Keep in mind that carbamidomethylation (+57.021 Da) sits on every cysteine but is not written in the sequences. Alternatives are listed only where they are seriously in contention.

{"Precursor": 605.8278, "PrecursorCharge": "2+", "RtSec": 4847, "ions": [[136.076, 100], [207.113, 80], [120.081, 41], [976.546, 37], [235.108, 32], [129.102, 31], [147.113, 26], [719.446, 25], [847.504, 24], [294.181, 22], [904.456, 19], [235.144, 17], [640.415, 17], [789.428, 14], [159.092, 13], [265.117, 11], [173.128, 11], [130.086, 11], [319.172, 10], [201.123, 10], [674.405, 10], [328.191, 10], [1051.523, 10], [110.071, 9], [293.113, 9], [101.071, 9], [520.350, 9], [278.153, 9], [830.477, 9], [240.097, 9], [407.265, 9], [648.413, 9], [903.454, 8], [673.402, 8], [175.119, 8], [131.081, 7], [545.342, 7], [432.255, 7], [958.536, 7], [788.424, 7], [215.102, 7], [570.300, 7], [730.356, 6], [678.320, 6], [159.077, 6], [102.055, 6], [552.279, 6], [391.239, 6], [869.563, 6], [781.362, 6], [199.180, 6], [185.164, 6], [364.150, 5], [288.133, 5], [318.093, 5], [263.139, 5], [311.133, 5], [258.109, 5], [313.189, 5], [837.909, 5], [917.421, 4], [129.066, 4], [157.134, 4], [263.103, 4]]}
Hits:
* AYEQAQLIFK [99%]
Mods: none
Molecular formula: C57H87N13O16
Explained intensity: 62%
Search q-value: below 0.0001
Residues the ladder does not order: A1-Y2
Peak identities:
* 136.076 = immonium Y
* 207.113 = a2
* 120.081 = immonium F
* 976.546 = y8
* 235.108 = b2
* 129.102 = y1-H2O
* 147.113 = y1
* 719.446 = y6
* 847.504 = y7
* 294.181 = y2
* 265.117 = int YE-CO
* 130.086 = y1-NH3
* 293.113 = int YE
* 101.071 = immonium Q
* 520.350 = y4
* 830.477 = y7-NH3
* 240.097 = int EQ-H2O
* 407.265 = y3
* 648.413 = y5
* 958.536 = y8-H2O
* 102.055 = immonium E
* 364.150 = b3
* 258.109 = int EQ
* 313.189 = int AQL
Probable second peptide in the scan: GTFDDGALLGSR [z=2] - b2 159.077, y1 175.119, y3 319.172, y4 432.255, y5 545.342, y7 673.402, y8 788.424, y9 903.454

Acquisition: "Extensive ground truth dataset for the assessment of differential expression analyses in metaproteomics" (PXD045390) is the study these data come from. Protease: trypsin. Tandem mass spectra were obtained on Orbitrap Exploris 480 by means of HCD fragmentation.